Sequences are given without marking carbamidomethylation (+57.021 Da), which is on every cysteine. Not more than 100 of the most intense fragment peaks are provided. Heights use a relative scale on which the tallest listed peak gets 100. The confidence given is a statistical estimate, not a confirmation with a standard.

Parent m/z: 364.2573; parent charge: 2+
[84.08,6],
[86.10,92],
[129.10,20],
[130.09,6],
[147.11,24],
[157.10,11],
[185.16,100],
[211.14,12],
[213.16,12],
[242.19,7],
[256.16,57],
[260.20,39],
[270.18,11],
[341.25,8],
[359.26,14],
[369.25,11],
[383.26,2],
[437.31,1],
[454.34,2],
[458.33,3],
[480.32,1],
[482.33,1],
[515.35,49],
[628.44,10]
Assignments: 147.11: y1 +K; 260.20: y2 +L; 359.26: y3 +V; 458.33: y4 +V; 515.35: y5 +G; 628.44: y6 +I; 213.16: b2 +VI; 270.18: b3 +G; 369.25: b4 +V; 129.10: y1-H2O; 130.09: y1-NH3; 341.25: y3-H2O; 185.16: a2; 242.19: a3; 157.10: GV internal; 256.16: GVV internal; 84.08: imm(K-NH3); 86.10: imm(L/I)
Top candidate: VIGVVLK 99%
Modified residues: none
Precursor error: -0.4 ppm
Intensity explained: 96%
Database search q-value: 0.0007
Organism: Mycolicibacterium smegmatis
Precursor neutral mass: 726.500 Da

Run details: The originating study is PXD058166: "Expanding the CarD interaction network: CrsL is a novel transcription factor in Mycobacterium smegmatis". Sample organism: Mycolicibacterium smegmatis. The proteins underwent trypsin digestion. These are HCD spectra acquired on Orbitrap Fusion Lumos.